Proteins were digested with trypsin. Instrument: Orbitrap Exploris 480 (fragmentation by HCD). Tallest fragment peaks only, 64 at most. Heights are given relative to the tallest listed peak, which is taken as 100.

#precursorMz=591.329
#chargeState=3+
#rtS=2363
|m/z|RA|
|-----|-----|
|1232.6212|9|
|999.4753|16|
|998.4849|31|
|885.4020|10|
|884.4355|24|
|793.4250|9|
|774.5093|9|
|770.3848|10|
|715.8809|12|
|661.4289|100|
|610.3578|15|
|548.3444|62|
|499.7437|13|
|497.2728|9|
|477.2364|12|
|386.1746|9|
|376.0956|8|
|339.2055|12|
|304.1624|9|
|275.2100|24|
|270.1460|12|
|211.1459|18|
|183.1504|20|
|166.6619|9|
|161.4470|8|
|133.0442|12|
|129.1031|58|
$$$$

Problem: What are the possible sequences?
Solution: IPIQSAC(+57.02)NNIISSVKK
Confidence: high, 99%
Other candidates: n/a

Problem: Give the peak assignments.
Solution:
ion	m/z
y_2 +KK	275.2100
y_5 +SSV	548.3444
y_6 +I	661.4289
y_7 +I	774.5093
b_2 +IP	211.1459
b_6	610.3578
b_7 +C(+57.02)	770.3848
b_8 +N	884.4355
b_9 +N	998.4849
y_1-H2O	129.1031
y_13-H2O²⁺	715.8809
a_2	183.1504
int PIQ	339.2055
int PIQSA	497.2728
Imm-C(cam)	133.0442

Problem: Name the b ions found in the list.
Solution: b2, b6, b7, b8 and b9.

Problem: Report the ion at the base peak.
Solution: That's y_6 at m/z 661.4289, in other words the last 6 residues (ISSVKK), charge 1+.